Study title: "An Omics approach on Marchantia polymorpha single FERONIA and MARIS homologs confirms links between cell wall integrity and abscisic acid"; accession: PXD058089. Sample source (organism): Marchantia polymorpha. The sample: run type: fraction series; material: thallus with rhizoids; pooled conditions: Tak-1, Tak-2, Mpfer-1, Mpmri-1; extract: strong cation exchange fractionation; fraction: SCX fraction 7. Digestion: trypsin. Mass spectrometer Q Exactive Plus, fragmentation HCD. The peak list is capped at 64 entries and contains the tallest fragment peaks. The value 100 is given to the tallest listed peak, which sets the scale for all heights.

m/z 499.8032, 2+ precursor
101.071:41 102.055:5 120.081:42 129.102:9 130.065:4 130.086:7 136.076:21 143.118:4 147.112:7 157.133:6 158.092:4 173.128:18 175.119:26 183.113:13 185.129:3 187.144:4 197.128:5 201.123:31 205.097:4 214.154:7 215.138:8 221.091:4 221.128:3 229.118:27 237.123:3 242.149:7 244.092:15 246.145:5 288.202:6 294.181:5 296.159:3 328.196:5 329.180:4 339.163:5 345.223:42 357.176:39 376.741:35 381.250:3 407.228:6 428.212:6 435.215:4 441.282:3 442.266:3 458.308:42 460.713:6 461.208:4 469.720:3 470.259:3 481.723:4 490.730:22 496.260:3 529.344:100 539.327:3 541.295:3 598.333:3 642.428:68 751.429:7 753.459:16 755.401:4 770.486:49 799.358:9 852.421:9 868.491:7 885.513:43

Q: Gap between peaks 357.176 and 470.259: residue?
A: Gap 113.083: leucine or isoleucine (L/I), residue mass 113.084.

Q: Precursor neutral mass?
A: A neutral mass of 997.592 Da follows from (m/z − 1.00728) × 2.

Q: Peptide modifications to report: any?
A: No modification to report.

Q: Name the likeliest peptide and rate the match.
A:
1. LDQLALGLR (0.99)

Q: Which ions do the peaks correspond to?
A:
101.071 → immonium Q
157.133 → internal LA-CO
158.092 → y1-NH3
175.119 → y1
185.129 → internal LA
201.123 → a2
214.154 → internal QL-CO
229.118 → b2
242.149 → internal QL
244.092 → internal DQ
288.202 → y2
328.196 → y3-NH3
329.180 → a3
339.163 → b3-H2O
345.223 → y3
357.176 → b3
428.212 → internal DQLA
441.282 → y4-NH3
442.266 → a4
458.308 → y4
470.259 → b4
529.344 → y5
541.295 → b5
642.428 → y6
753.459 → y7-NH3
770.486 → y7
868.491 → y8-NH3
885.513 → y8

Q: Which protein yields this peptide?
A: ZFYVE26-like TPR repeats domain-containing protein (AXG93_4193s1000, A0A176W3S7), residues 1964 to 1972; the same sequence is also encoded elsewhere (other genes: 1).

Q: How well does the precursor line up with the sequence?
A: Computed m/z 499.8033, giving -0.2 ppm error.

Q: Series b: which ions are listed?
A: b2, b3, b4 and b5.

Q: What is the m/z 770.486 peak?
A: The m/z 770.486 peak is y7, meaning the last 7 residues (QLALGLR), charge 1+.